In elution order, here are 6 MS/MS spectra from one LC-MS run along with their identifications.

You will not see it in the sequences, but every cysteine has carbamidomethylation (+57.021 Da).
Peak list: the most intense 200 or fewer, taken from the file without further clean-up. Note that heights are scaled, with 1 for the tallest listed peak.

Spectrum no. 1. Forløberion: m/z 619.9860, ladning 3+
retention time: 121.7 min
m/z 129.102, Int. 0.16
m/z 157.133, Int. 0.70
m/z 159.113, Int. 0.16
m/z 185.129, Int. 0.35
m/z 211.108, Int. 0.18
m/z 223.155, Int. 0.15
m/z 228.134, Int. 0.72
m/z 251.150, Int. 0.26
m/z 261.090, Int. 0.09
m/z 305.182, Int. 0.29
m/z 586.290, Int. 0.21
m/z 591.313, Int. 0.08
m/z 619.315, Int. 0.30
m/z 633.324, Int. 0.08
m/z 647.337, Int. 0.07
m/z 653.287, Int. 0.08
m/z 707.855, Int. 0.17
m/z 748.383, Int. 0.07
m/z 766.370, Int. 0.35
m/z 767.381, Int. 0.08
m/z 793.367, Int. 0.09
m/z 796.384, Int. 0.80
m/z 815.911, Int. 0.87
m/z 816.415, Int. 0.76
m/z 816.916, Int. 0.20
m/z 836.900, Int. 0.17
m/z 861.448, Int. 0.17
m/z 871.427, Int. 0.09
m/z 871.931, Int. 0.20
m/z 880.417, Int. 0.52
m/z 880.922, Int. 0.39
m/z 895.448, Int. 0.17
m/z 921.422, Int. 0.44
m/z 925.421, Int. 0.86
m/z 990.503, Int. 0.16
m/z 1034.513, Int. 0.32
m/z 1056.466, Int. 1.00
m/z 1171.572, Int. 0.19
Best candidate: VQAFIQHLQSDTSVER
Conf.: fairly high
Labelled peaks:
815.911,y(14)++
816.415,y(14)++ 13C
228.134,b(2)
921.422,y(8)
1034.513,y(9)
586.290,y(10)++
816.916,y(14)++ 13C2
1171.572,y(10)
211.108,b(2)-NH3
871.427,y(15)-NH3++
793.367,y(7)
591.313,y(5)

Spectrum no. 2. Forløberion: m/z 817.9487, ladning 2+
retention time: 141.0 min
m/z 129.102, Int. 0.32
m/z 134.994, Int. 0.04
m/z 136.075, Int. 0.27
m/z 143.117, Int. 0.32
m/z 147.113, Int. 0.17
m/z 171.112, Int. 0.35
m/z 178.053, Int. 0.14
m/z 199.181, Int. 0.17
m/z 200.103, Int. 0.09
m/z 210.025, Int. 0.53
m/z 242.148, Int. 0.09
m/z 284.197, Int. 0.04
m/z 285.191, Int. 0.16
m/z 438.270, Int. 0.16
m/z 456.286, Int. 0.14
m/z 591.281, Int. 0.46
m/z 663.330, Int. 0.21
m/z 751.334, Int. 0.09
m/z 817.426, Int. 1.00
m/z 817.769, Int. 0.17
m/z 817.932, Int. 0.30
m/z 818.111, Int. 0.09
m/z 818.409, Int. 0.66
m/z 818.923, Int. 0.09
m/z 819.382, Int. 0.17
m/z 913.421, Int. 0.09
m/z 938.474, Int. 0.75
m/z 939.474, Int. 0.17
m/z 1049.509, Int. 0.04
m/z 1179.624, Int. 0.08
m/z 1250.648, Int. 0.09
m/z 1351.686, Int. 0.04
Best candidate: AVLTAIQPHLPESMK
Conf.: high
Labelled peaks:
938.474,y(8)
591.281,y(5)
171.112,b(2)
143.117,a(2)
129.102,y(1)-H2O
147.113,y(1)
939.474,y(8) 13C
438.270,b(5)-H2O
456.286,b(5)
242.148,int(IQ)
1250.648,y(11)
1179.624,y(10)
1049.509,y(9)-NH3
1351.686,y(12)
284.197,b(3)

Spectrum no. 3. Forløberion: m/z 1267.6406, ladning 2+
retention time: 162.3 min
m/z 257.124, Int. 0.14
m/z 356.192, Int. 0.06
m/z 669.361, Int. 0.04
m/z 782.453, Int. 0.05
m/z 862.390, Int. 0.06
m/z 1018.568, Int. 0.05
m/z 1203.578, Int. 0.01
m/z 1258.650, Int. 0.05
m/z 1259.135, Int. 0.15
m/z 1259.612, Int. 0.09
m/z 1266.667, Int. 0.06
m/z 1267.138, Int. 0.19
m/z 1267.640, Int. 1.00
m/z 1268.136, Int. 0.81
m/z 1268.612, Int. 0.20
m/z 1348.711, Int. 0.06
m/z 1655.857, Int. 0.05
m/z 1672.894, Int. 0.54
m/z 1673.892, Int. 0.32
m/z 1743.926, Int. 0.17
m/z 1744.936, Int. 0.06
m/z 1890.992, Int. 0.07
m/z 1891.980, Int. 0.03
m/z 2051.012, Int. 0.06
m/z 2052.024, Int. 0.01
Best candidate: GAQVQCFAPNIAQMHVINHLTGK
Conf.: fairly high
Labelled peaks:
1267.640,precursor++
1268.136,precursor++ 13C
1672.894,y(15)
1673.892,y(15) 13C
1743.926,y(16)
1259.135,precursor-NH3++
257.124,b(3)
1890.992,y(17)
1348.711,y(12)
356.192,b(4)
2051.012,y(18)
1744.936,y(16) 13C
862.390,b(8)
1018.568,y(9)
1655.857,y(15)-NH3
782.453,y(7)
1258.650,precursor-H2O++
669.361,y(6)
1891.980,y(17) 13C
2052.024,y(18) 13C

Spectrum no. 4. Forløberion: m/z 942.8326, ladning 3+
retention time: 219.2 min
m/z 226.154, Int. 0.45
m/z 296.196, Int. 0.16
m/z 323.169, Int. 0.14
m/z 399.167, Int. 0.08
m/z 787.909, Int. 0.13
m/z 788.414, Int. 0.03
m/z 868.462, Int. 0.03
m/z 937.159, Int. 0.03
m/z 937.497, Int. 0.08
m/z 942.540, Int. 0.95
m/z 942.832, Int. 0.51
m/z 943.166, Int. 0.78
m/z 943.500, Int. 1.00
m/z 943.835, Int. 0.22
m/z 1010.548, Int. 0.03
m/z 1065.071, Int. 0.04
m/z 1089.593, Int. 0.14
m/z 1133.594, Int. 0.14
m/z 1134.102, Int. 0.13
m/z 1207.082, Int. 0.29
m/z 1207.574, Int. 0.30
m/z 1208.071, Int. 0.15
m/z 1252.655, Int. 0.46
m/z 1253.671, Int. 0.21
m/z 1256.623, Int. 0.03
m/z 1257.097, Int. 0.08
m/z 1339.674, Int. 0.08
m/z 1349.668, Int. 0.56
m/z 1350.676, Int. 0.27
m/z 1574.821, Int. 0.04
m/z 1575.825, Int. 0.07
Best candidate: LNGYLHAVAALEPKPDSDWLQLTFK
Conf.: fairly high
Labelled peaks:
943.500,precursor+++ 13C2
943.166,precursor+++ 13C
1349.668,y(11)
942.832,precursor+++
1252.655,b(12)
226.154,int(PK)
1350.676,y(11) 13C
943.835,precursor+++ 13C3
1133.594,y(20)++
1134.102,y(20)++ 13C
787.909,y(13)++
937.497,precursor-NH3+++ 13C
1065.071,y(19)++
1574.821,y(13)
1010.548,b(10)
937.159,precursor-NH3+++
788.414,y(13)++ 13C
868.462,b(8)

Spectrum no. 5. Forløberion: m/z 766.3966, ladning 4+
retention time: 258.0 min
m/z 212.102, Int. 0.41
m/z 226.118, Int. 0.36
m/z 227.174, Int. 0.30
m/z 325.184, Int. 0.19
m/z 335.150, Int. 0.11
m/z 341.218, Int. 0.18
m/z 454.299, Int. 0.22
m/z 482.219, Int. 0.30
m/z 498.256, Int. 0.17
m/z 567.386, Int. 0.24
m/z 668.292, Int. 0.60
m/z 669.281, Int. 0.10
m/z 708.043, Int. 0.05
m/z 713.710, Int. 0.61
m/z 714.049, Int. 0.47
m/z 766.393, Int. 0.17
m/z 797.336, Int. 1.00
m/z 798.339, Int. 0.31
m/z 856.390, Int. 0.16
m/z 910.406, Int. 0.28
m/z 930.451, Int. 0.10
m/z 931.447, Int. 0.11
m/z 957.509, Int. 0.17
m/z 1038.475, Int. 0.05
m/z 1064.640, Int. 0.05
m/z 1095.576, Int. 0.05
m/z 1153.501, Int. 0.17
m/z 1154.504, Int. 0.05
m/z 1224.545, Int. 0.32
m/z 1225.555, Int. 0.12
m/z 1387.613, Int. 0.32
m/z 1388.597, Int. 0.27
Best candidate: IILNLPATVEVSTPNIYADQIEWFCR
Conf.: high
Labelled peaks:
797.336,y(5)
668.292,y(4)
212.102,int(PN)
1224.545,y(9)
1387.613,y(10)
798.339,y(5) 13C
482.219,y(3)
227.174,b(2)
910.406,y(6)
567.386,b(5)
454.299,b(4)
325.184,int(NLP)
341.218,int(ILN)
1153.501,y(8)
766.393,precursor++++
498.256,int(PATVE)
856.390,y(13)++
1225.555,y(9) 13C
335.150,y(2)
1064.640,b(10)
1038.475,y(7)
1154.504,y(8) 13C

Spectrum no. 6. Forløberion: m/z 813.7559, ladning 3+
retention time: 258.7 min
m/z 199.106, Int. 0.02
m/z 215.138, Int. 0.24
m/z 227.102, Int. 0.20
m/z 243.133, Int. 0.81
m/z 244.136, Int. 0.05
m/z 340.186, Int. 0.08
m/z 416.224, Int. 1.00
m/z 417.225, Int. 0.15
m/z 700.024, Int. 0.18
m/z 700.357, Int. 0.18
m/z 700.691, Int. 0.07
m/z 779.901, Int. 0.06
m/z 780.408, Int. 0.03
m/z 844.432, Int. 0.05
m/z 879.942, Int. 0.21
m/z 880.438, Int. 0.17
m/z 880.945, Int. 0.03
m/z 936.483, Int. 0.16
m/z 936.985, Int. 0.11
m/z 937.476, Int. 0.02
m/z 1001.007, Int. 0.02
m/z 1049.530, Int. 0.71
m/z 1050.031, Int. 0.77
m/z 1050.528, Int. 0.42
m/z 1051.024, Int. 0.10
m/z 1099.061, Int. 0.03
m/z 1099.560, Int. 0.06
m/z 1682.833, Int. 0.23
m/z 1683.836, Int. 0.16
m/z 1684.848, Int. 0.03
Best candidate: IEVPEIAEGLIEVMAASRDPGSR
Conf.: fairly high
Labelled peaks:
416.224,y(4)
243.133,b(2)
1050.031,y(20)++ 13C
1049.530,y(20)++
1050.528,y(20)++ 13C2
215.138,a(2)
879.942,y(17)++
227.102,int(PE)
700.024,y(20)+++
700.357,y(20)+++ 13C
880.438,y(17)++ 13C
936.483,y(18)++
417.225,y(4) 13C
936.985,y(18)++ 13C
1051.024,y(20)++ 13C3
340.186,int(PEI)
700.691,y(20)+++ 13C2
779.901,y(15)++
1099.560,y(21)++ 13C
244.136,b(2) 13C
880.945,y(17)++ 13C2
780.408,y(15)++ 13C
1099.061,y(21)++
1001.007,y(19)++
199.106,int(PE-CO)

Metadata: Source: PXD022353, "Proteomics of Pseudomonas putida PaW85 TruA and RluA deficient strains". This sample is of Pseudomonas putida KT2440 origin. The sample: strain: PaW85 (KT2440 isogenic); material: whole cells; genotype: truA deletion; medium: M9 glucose + casamino acids; time: mid-log phase. The digest was prepared with trypsin. Tandem mass spectra were obtained on LTQ Orbitrap XL.